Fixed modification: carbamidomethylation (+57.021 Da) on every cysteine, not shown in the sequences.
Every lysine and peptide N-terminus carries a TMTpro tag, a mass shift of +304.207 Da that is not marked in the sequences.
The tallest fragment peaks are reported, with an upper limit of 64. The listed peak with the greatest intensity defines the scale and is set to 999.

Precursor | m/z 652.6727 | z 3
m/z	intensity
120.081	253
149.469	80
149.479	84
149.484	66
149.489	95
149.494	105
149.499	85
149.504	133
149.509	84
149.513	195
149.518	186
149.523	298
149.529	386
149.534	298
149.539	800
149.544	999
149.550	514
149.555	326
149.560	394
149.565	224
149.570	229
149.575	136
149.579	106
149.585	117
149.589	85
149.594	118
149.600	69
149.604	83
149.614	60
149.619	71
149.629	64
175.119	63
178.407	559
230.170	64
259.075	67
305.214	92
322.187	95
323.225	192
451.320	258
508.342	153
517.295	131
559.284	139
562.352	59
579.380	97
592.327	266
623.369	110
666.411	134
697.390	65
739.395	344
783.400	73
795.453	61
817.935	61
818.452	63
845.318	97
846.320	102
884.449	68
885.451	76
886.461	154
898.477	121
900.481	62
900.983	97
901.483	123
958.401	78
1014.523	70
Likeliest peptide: SAEFFQM(ox)ESQK
Match confidence: 0.99
Alternative assignments: -
Molecular formula: C74[13C]14H136N16[15N]4O27S | Share of listed intensity explained: 16% | Cleavages seen: 8 of 10 | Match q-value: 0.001 | Source protein: Cullin-3 (CUL3, Q13618) | Residues: 213-223 | Organism: Homo sapiens | Observed mass: 1954.996 Da
Peak annotations:
120.081	253	Imm-F
149.469	80	n/a
149.479	84	n/a
149.484	66	n/a
149.489	95	n/a
149.494	105	n/a
149.499	85	n/a
149.504	133	n/a
149.509	84	n/a
149.513	195	n/a
149.518	186	n/a
149.523	298	n/a
149.529	386	n/a
149.534	298	n/a
149.539	800	n/a
149.544	999	n/a
149.550	514	n/a
149.555	326	n/a
149.560	394	n/a
149.565	224	n/a
149.570	229	n/a
149.575	136	n/a
149.579	106	n/a
149.585	117	n/a
149.589	85	n/a
149.594	118	n/a
149.600	69	n/a
149.604	83	n/a
149.614	60	n/a
149.619	71	n/a
149.629	64	n/a
175.119	63	n/a
178.407	559	n/a
230.170	64	n/a
259.075	67	n/a
305.214	92	whole tag
322.187	95	n/a
323.225	192	n/a
451.320	258	y1+
508.342	153	n/a
517.295	131	n/a
559.284	139	n/a
562.352	59	y2-NH3+
579.380	97	y2+
592.327	266	b3+
623.369	110	n/a
666.411	134	y3+
697.390	65	n/a
739.395	344	b4+
783.400	73	n/a
795.453	61	y4+
817.935	61	n/a
818.452	63	n/a
845.318	97	n/a
846.320	102	n/a
884.449	68	n/a
885.451	76	n/a
886.461	154	b5+
898.477	121	n/a
900.481	62	n/a
900.983	97	n/a
901.483	123	n/a
958.401	78	n/a
1014.523	70	b6+

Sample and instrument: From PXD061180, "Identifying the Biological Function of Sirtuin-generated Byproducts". The sample originates from Homo sapiens. The sample: strain: HCT116; material: cell lysate; extract: soluble fraction after 48-58 °C heat gradient; multiplexed treatments: water control, O-acetyl-ADP-ribose, ADP-ribose, nicotinamide, NAD, AMP (1 mM each). Protease for the digest: trypsin. Instrument and fragmentation method: Orbitrap Fusion Lumos, HCD.